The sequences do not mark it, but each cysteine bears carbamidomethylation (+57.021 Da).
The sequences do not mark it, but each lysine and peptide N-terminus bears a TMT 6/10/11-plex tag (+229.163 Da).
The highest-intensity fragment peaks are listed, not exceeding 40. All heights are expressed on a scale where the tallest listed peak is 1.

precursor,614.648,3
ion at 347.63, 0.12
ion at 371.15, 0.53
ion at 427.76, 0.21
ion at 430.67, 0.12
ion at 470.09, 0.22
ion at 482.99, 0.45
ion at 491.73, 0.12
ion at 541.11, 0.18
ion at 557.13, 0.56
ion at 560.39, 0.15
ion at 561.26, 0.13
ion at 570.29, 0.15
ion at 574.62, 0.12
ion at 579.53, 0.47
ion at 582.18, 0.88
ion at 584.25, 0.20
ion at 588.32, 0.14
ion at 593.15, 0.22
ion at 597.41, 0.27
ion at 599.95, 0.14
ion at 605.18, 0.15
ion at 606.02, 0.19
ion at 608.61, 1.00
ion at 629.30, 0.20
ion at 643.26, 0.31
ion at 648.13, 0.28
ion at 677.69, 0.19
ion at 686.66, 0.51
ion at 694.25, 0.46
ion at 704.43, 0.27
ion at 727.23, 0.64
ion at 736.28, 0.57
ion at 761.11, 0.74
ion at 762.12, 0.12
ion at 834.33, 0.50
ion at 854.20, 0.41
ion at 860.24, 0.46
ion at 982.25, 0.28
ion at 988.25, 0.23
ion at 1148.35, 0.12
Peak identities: 371.15 [y3 +PVR]; 470.09 [y4 +V]; 557.13 [y5 +S]; 694.25 [y6 +H]; 347.63 [y6++]; 854.20 [y7 +C]; 427.76 [y7++]; 982.25 [y8 +Q]; 491.73 [y8++]; 541.11 [y9++ +V]; 648.13 [b4]; 761.11 [b5 +L]; 860.24 [b6 +V]; 430.67 [b6++]; 988.25 [b7 +Q]; 1148.35 [b8 +C]; 574.62 [b8++]; 643.26 [b9++ +H]; 686.66 [b10++ +S]; 736.28 [b11++ +V]; 834.33 [b13++ +PV]; 677.69 [b10-H2O++]; 727.23 [y13++ or b11-H2O++]; 608.61 [precursor-H2O+++]; 762.12 [b5 isotope]
Top candidate: CNSGLVQCHSVPVR
Confidence: almost certain
Also possible: none
Mods: only the fixed ones
Theoretical neutral mass: 1840.9239 Da
Share of listed intensity explained: 69%
Source protein: Tissue-type plasminogen activator (Plat, P11214)
Species: Mus musculus
Neutral mass: 1840.922 Da
Order taken from the database: C1-G4, P12-V13

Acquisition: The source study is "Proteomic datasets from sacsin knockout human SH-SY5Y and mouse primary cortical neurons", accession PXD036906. Sample species: Mus musculus. Enzyme: trypsin. MS/MS fragmentation: CID. Fragment masses are of low resolution, good to about 0.5 m/z.